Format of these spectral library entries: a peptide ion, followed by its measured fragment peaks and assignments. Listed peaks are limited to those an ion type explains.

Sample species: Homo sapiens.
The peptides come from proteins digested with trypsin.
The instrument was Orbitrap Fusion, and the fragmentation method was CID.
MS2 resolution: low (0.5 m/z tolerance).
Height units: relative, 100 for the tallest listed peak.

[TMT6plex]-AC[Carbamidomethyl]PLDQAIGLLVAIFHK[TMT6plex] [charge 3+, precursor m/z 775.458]
1268.71,8 b(10)
1226.82,4 y(9)
1156.80,5 b(9) isotope
1155.65,13 b(9)
1098.73,16 b(8)
1056.68,5 y(7)
986.57,7 b(7) isotope
985.57,14 b(7)
975.35,15 b(16)^2+
944.67,10 y(6) isotope
943.66,27 y(6)
914.59,5 b(6)
845.59,15 y(5) isotope
844.63,29 y(5)
833.36,11 b(14)^2+
787.50,4 b(5) isotope
786.52,11 b(5)
741.12,32 b(12)^2+
691.59,53 b(11)^2+
671.45,6 b(4)
670.58,3 y(10)^2+
661.43,13 y(3) isotope
660.47,44 y(3)
635.07,78 b(10)^2+
578.59,100 b(9)^2+
549.95,19 b(8)^2+
514.36,10 y(2) isotope
513.37,45 y(2)
493.42,36 b(7)^2+
461.22,6 b(2)
422.93,5 y(5)^2+
376.31,23 y(1)
Reliability: secure